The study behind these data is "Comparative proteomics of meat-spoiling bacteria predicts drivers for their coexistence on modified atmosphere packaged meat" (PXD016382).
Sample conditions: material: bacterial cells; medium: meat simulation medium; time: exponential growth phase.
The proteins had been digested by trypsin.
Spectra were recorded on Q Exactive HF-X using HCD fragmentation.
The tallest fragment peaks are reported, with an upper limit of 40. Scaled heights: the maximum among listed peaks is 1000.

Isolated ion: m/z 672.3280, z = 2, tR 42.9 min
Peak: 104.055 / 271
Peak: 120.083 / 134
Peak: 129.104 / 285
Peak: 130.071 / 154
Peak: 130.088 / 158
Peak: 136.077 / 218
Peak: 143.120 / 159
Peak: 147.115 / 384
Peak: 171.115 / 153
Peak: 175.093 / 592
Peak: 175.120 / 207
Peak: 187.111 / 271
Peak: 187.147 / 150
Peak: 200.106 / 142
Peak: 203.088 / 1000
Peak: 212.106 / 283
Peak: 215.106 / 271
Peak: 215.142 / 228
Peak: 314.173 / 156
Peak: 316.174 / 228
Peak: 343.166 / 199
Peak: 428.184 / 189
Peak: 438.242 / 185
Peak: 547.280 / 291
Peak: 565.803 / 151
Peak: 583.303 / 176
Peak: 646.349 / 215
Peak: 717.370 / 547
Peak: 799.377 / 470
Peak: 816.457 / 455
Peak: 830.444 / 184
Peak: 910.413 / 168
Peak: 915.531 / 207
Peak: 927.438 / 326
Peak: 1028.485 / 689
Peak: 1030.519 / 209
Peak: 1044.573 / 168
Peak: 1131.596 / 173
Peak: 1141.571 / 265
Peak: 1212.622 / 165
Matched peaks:
ion	m/z
imm(M)	104.055
y1-H2O	129.104
y1-NH3	130.088
imm(Y)	136.077
y1	147.115
a2	175.093
LT-CO internal	187.147
b2	203.088
LT internal	215.142
b3	316.174
y4	583.303
y6	799.377
y7-NH3	910.413
y7	927.438
y8	1028.485
y9	1141.571
Proposed peptide: MALTQSEC[+57.0215]YIK [0.99]
Modified residues: carbamidomethylation on C8
Theoretical neutral mass: 1342.6261 Da
Precursor error: +11.4 ppm
Intensity explained: 52%
Protein's organism: Brochothrix thermosphacta
Measured neutral mass: 1342.641 Da
Residues the ladder does not order: M1-A2, S6-E7, C8-I10